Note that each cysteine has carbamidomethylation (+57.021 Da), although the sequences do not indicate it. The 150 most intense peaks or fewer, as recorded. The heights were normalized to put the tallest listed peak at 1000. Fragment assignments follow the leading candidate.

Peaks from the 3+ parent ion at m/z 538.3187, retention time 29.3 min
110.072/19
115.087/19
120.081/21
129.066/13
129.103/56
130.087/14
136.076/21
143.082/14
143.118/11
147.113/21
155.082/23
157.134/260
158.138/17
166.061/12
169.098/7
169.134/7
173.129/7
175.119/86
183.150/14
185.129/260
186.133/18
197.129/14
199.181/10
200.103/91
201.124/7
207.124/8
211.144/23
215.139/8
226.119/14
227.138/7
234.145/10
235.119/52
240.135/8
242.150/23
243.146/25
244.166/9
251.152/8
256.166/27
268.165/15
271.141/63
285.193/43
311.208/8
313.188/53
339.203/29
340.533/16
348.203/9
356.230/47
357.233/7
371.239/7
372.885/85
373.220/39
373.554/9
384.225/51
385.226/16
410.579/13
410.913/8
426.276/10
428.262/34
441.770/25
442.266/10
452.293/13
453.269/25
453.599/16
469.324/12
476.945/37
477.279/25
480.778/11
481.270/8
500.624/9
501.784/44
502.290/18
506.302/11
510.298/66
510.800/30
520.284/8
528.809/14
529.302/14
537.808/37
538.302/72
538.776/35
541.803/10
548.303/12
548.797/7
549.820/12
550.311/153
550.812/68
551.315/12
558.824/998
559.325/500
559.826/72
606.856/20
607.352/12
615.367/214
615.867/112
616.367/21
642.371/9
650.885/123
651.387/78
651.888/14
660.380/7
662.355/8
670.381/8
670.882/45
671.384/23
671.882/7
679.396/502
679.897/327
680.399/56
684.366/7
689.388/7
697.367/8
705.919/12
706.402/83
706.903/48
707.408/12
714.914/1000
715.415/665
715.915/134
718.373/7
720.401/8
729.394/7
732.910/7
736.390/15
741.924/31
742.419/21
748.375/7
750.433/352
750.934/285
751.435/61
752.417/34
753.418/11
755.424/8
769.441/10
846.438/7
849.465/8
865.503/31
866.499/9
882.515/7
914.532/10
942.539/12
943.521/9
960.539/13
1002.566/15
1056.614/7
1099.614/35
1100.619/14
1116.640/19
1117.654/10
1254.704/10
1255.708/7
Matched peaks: immonium H at 110.072; int(AA-28) at 115.087; int(AG) at 129.066; int(AA) at 143.082; int(GP) at 155.082; a2 at 157.134; a2+i at 158.138; int(PV-28) at 169.134; y1 at 175.119; int(LP-28) at 183.150; b2 at 185.129; b2+i at 186.133; int(PV) at 197.129; int(AAG) at 200.103; int(PH-28) at 207.124; int(LP) at 211.144; int(PH) at 235.119; int(GAL) at 242.150; int(HI) at 251.152; b3 at 256.166; int(AAGA) at 271.141; a4 at 285.193; b4 at 313.188; int(GALP) at 339.203; int(LPH) at 348.203; a5 at 356.230; a5+i at 357.233; y3 at 371.239; b5 at 384.225; b5+i at 385.226; y4 at 428.262; y8(2+) at 441.770; y13(3+) at 453.269; y14(3+) at 476.945; y14(3+)+i at 477.279; y15(3+) at 500.624; y9-17(2+) at 501.784; y9-17(2+)+i at 502.290; y9(2+) at 510.298; y9(2+)+i at 510.800; y10-17(2+) at 550.311; y10-17(2+)+i at 550.812; y10-17(2+)+2i at 551.315; y10(2+) at 558.824; y10(2+)+i at 559.325; y10(2+)+2i at 559.826; y11-17(2+) at 606.856; y11-17(2+)+i at 607.352; y11(2+) at 615.367; y11(2+)+i at 615.867; y11(2+)+2i at 616.367; y12-17(2+) at 642.371; y12(2+) at 650.885; y12(2+)+i at 651.387; y12(2+)+2i at 651.888; b14(2+) at 670.381; y13-17(2+) at 670.882; y13-17(2+)+i at 671.384; y13-17(2+)+2i at 671.882; y13(2+) at 679.396; y13(2+)+i at 679.897; y13(2+)+2i at 680.399; int(PHINAR) at 689.388; y14-17(2+) at 706.402; y14-17(2+)+i at 706.903; y14-17(2+)+2i at 707.408; y14(2+) at 714.914; y14(2+)+i at 715.415; y14(2+)+2i at 715.915; y15-17(2+) at 741.924; y15-17(2+)+i at 742.419; y15(2+) at 750.433; y15(2+)+i at 750.934; y15(2+)+2i at 751.435; y7-17 at 752.417; y7-17+i at 753.418; y7 at 769.441; y8-17 at 865.503; y8-17+i at 866.499; y9-17 at 1002.566; y10-17 at 1099.614; y10-17+i at 1100.619; y10 at 1116.640
Match: LAAGALPHINARGPVR [99%]
Modifications: none | Error: +1.3 ppm | Backbone bonds with an ion: 13 of 15 | Stretches of unproven order: N10-R12

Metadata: Recorded for this sample: run type: standard. Acquired with HCD fragmentation. These are synthetic peptides, not a digest.